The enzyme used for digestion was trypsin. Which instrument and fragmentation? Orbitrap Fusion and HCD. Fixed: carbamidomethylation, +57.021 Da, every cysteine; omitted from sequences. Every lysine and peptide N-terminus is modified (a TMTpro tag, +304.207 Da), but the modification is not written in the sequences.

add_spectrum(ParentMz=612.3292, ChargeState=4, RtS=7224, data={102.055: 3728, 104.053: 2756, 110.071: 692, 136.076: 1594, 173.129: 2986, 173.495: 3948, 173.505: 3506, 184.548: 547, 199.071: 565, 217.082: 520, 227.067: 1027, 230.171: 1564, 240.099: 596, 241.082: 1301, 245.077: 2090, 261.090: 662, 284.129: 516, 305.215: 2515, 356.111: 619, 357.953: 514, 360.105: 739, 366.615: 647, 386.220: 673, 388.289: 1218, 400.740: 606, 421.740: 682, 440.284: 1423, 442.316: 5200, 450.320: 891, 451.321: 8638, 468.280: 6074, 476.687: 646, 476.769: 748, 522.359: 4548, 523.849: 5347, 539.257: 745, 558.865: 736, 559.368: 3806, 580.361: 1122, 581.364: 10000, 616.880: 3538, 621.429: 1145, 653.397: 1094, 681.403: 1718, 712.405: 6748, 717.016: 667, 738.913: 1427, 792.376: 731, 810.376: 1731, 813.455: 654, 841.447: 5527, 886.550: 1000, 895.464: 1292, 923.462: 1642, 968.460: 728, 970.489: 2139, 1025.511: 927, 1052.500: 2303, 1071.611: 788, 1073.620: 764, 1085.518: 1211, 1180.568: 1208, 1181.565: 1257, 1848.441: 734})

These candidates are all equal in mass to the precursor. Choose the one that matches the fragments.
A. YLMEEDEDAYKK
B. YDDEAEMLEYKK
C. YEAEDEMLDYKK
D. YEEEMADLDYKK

Choice A, YLMEEDEDAYKK. Matching the b and y ions to the spectrum gives 13 for A, 4 for B, 5 for C and 5 for D.

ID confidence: 99%
Peak assignments:
451.321  y1
442.316  y2 2+
523.849  y3 2+
559.368  y4 2+
616.880  y5 2+
681.403  y6 2+
738.913  y7 2+
468.280  b1
581.364  b2
712.405  b3
841.447  b4
970.489  b5
1085.518  b6
440.284  a1
813.455  a4
217.082  ED-CO internal
227.067  ED-H2O internal
245.077  ED internal
261.090  ME internal
360.105  DED internal
102.055  E immonium
104.053  M immonium
136.076  Y immonium
305.215  tag ion